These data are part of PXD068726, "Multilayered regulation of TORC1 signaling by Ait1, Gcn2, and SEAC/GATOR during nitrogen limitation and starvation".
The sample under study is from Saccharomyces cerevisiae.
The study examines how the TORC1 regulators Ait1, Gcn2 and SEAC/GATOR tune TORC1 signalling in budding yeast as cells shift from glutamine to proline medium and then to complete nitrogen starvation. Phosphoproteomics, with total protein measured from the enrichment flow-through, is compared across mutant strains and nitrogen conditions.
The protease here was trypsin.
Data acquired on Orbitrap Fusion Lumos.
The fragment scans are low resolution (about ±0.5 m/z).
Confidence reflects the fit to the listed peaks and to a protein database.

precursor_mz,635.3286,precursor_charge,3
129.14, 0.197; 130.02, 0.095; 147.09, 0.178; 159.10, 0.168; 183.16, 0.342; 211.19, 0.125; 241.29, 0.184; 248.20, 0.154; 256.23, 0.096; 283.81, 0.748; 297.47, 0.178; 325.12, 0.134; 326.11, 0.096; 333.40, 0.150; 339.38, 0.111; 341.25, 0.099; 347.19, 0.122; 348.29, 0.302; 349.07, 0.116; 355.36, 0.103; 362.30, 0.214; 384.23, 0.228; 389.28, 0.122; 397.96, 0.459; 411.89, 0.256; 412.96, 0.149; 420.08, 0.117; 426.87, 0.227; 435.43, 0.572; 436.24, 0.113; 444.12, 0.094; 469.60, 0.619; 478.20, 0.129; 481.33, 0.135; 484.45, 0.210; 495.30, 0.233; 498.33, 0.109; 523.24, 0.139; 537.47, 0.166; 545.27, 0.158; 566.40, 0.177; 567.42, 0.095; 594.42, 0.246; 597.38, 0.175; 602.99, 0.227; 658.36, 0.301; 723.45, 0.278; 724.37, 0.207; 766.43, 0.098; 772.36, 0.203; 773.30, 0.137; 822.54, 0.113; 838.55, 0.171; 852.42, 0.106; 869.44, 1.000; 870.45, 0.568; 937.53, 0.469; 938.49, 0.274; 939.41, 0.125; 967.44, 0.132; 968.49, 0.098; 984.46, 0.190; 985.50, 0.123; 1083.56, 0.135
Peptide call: RVKPIEVDPNLS[+79.9663]EAEK (0.99)
Theoretical neutral mass: 1902.9452 Da
Precursor mass error: +9.8 ppm
Matched intensity: 50%
Cleavages seen: 9 of 15
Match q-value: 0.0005
Protein: General amino-acid permease GAP1 (GAP1, P19145)
Position in protein: 61-76
Observed mass: 1902.964 Da
Peak assignments: a1 or y1-H2O (129.14), y1 (147.09), b4++ (241.29), b2 (256.23), y3 (347.19), b6++ (362.30), b3 (384.23), b7++ (411.89), y8-H3PO4++ (435.43), b8++ (469.60), b4 (481.33), y8++ (484.45), y5-H3PO4 (545.27), b5 (594.42), prec-H3PO4+++ (602.99), y6-H3PO4 (658.36), b6 (723.45), y7-H3PO4 (772.36), b7 (822.54), y8-H3PO4 (869.44), b8 (937.53), b8 M+1 (938.49), y8 (967.44), y8 M+1 (968.49), y9-H3PO4 (984.46), y9-H3PO4 M+1 (985.50), y10-H3PO4 (1083.56)